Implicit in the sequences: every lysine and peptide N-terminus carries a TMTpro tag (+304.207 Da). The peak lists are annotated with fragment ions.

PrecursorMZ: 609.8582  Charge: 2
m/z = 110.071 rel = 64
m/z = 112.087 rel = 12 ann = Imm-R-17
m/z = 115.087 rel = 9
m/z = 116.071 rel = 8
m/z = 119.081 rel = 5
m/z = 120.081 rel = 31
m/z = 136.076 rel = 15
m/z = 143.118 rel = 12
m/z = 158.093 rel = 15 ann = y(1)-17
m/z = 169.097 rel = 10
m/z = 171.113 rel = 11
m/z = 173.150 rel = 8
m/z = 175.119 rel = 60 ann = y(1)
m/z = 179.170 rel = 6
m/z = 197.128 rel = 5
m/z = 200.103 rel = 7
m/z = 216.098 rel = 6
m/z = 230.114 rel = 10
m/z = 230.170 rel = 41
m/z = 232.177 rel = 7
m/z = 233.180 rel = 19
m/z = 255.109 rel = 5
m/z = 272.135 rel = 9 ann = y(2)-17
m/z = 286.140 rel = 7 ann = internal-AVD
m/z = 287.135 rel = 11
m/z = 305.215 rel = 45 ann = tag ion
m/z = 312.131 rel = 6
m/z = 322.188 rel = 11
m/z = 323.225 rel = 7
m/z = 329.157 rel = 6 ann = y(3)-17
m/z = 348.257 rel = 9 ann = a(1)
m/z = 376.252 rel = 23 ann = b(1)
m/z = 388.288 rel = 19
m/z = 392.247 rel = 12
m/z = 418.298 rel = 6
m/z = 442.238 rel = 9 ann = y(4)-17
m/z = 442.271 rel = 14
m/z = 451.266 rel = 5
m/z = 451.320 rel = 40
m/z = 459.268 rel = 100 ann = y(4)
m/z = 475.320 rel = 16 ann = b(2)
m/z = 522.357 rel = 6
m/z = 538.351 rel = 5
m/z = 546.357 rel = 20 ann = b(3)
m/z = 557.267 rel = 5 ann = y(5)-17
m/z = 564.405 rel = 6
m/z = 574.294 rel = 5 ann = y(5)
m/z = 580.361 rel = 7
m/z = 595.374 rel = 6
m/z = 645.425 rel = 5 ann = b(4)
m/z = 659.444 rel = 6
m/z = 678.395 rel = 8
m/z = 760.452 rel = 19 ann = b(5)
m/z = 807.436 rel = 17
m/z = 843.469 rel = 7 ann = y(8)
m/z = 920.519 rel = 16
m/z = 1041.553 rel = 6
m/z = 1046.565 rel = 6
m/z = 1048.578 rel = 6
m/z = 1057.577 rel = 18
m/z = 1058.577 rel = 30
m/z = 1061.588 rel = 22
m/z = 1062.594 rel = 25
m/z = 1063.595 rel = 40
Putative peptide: AVAVDLGNR
Confidence in the match: confident, 99%
Modified residues: only the fixed ones
Monoisotopic mass: 1217.7053 Da
Explained intensity: 37%
Backbone bonds with an ion: 6 of 8
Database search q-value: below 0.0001
Species: Homo sapiens
Measured neutral mass: 1217.702 Da

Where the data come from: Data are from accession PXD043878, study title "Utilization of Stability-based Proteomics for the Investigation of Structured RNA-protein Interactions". Species: Homo sapiens. Experimental condition: strain: LNCaP; material: nuclear lysate. The proteins were cleaved with trypsin. Fragmentation: HCD; instrument: Orbitrap Exploris 480.